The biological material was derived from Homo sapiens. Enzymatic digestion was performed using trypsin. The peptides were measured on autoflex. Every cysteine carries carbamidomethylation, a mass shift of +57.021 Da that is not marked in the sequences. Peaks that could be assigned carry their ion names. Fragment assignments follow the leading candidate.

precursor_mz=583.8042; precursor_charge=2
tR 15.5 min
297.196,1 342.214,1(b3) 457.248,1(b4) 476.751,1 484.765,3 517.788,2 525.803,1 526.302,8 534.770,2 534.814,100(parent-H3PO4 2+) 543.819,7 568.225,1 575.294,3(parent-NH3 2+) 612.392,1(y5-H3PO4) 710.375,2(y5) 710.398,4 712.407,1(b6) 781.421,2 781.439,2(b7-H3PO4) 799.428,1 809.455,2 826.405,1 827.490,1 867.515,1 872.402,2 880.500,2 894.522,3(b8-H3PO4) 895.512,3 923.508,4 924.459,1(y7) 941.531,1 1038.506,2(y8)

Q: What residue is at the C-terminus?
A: It is arginine (R).

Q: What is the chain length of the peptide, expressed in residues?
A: 9 residues.

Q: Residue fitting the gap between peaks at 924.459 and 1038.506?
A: For a gap of 114.047, the match is asparagine (N), with residue mass 114.043.

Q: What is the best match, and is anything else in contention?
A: KNVDRVS[Phospho]IR
Reliability: confident, 99%
Could also be: -

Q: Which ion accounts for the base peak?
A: At m/z 534.814: parent-H3PO4 2+, corresponding to the whole peptide after loss of phosphoric acid.

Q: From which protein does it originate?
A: Polymeric immunoglobulin receptor (PIGR, P01833), residues 667 to 675.

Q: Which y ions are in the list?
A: y5, y7 and y8.